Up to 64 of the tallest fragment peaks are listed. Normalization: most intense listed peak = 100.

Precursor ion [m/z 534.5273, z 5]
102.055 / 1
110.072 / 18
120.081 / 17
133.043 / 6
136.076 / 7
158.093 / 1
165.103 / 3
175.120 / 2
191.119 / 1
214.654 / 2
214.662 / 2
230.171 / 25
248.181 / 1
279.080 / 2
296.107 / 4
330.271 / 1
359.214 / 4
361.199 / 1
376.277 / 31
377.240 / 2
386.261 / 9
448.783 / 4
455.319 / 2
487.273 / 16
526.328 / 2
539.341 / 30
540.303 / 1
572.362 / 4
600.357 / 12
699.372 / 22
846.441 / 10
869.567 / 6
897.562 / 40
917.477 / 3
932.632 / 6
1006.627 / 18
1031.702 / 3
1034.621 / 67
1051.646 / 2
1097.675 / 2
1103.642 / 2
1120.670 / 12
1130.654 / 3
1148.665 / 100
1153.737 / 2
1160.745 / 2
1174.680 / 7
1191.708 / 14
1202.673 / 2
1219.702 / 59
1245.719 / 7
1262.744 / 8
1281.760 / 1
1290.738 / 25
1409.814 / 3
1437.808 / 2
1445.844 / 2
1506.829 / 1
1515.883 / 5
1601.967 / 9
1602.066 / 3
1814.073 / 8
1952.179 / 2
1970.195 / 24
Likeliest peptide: [+229.1629]-EQIVPK[+229.1629]PEEEVAQK[+229.1629]K[+229.1629]
Confidence: 0.99
Modifications: a TMT 6/10/11-plex tag on the N-terminus, a TMT 6/10/11-plex tag on K6, a TMT 6/10/11-plex tag on K14 and a TMT 6/10/11-plex tag on K15
Molecular formula: C109[13C]16H210N24[15N]4O34
Explained intensity: 20%
Backbone bonds with an ion: 9 of 14
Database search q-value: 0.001
Species: Homo sapiens
Observed mass: 2667.600 Da
Residues the ladder does not order: P5-K6, P7-E9, A12-K14
Ion assignments: 102.055: imm E, 230.171: whole tag, 359.214: b1+, 376.277: y1+, 487.273: b2+, 572.362: a3+, 600.357: b3+, 932.632: y4+, 1031.702: y5+, 1153.737: b6+, 1160.745: y6+, 1515.883: y9+, 1952.179: y11-H2O+, 1970.195: y11+

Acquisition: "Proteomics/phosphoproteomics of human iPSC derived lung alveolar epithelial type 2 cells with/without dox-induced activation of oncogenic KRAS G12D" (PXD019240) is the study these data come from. Organism of origin: Homo sapiens. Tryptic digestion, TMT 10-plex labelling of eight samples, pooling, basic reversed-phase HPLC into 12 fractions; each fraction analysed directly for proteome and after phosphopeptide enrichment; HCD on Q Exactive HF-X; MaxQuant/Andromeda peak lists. Sample details: strain: iPSC line with NKX2-1 GFP and SFTPC tdTomato reporters; material: iPSC-derived alveolar epithelial type 2 cells; genotype: doxycycline-inducible KRAS G12D in AAVS1; extract: whole proteome; tmt mix: doxycycline vs vehicle. The proteins were cleaved with trypsin. Data were collected on Q Exactive HF-X. Processing: isotope clusters collapsed and converted to charge 1; other peaks left as measured.